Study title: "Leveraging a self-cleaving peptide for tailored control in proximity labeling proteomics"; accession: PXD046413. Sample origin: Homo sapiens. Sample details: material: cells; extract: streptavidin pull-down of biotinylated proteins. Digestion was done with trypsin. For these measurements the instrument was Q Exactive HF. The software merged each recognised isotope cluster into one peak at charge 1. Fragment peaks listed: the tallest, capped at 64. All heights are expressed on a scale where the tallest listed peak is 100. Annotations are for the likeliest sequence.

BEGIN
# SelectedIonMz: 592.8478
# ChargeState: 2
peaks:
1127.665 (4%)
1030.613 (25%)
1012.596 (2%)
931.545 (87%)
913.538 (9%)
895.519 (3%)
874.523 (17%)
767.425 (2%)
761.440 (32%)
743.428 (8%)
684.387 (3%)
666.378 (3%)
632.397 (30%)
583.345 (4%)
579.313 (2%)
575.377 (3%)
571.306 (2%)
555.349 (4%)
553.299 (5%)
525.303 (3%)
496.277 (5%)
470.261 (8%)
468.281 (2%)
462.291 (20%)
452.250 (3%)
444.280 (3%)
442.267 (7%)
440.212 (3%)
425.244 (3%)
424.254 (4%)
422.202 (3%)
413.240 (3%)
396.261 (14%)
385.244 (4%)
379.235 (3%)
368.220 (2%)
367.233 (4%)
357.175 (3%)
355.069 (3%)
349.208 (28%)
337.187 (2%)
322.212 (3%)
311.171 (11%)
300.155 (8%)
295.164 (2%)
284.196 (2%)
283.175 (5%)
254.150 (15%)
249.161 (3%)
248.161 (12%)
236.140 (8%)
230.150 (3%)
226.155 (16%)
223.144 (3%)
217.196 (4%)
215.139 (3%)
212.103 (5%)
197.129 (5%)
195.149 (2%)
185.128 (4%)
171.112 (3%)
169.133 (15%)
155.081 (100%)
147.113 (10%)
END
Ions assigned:
y1: 147.113
b2: 155.081
int. PV-28: 169.133
int. GL: 171.112
int. PV: 197.129
int. LT: 215.139
a3: 226.155
y2-18: 230.150
b3-18: 236.140
y2: 248.161
b3: 254.150
a4: 283.175
int. GLL: 284.196
int. GLE: 300.155
b4: 311.171
y3: 349.208
int. GLEG: 357.175
int. PVGL: 367.233
int. GLLT: 385.244
a5: 396.261
int. LEGL: 413.240
b5: 424.254
y4-18: 444.280
y4: 462.291
int. PVGLE: 496.277
a6: 525.303
b6: 553.299
y5: 575.377
y6: 632.397
y7-18: 743.428
y7: 761.440
y8: 874.523
y9-18: 913.538
y9: 931.545
y10-18: 1012.596
y10: 1030.613
y11: 1127.665
Candidates:
1. GPVGLEGLLTTK (high)
PTMs: none | Elemental formula: C53H93N13O17 | Calculated mass: 1183.6812 Da | Precursor mass error: -0.2 ppm | Intensity explained: 86% | Cleavages seen: 11 of 11 | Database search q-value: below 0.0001 | Protein: Delta-1-pyrroline-5-carboxylate synthase (ALDH18A1, P54886) | Location: 750-761 | Taxon: Homo sapiens | Neutral mass: 1183.681 Da